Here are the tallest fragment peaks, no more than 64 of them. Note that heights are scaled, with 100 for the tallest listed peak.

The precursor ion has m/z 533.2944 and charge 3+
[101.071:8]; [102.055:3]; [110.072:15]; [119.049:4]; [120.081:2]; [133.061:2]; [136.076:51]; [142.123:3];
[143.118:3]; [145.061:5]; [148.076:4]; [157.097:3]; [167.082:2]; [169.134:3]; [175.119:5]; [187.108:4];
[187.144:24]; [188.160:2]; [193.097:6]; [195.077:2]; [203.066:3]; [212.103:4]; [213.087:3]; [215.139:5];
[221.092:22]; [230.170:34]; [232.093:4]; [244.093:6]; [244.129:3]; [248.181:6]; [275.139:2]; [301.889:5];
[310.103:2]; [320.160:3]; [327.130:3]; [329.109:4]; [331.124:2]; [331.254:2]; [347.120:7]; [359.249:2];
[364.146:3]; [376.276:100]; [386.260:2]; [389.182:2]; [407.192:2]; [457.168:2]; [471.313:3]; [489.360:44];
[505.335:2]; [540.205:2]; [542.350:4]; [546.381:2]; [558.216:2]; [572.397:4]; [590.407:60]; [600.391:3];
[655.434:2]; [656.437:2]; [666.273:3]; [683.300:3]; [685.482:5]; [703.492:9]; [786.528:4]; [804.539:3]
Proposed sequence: YGVSGSDQTLTIK[TMT6plex] (99%)
Molecular formula: C67[13C]4H117N16[15N]O24 | Precursor error: +3.2 ppm | Bond coverage: 9 of 12 | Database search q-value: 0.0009 | Source protein: Titin (Ttn, A2ASS6) | Protein positions: 34874-34886 | Order taken from the database: Y1-G2, G5-D7
Fragment matches:
| m/z | ion |
|---|---|
| 101.071 | Imm-Q |
| 136.076 | Imm-Y |
| 145.061 | int. SG |
| 157.097 | int. GV |
| 187.108 | int. VS |
| 187.144 | int. TL-CO |
| 193.097 | a2 |
| 203.066 | int. SD |
| 215.139 | int. TL |
| 221.092 | b2 |
| 230.170 | whole tag |
| 232.093 | int. SGS |
| 244.093 | int. DQ |
| 244.129 | int. GVS |
| 320.160 | b3 |
| 331.124 | int. SDQ |
| 347.120 | int. SGSD |
| 359.249 | y1-NH3 |
| 376.276 | y1 |
| 389.182 | b4-H2O |
| 407.192 | b4 |
| 489.360 | y2 |
| 572.397 | y3-H2O |
| 590.407 | y3 |
| 666.273 | b7 |
| 685.482 | y4-H2O |
| 703.492 | y4 |
| 786.528 | y5-H2O |
| 804.539 | y5 |

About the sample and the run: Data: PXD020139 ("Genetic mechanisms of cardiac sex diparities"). The material is from Mus musculus. Sample details: material: heart; mixed conditions: sexes and strains or genotypes in one TMT set; fraction: 3. The digest was prepared with trypsin. How were the spectra acquired? On Q Exactive HF, using HCD.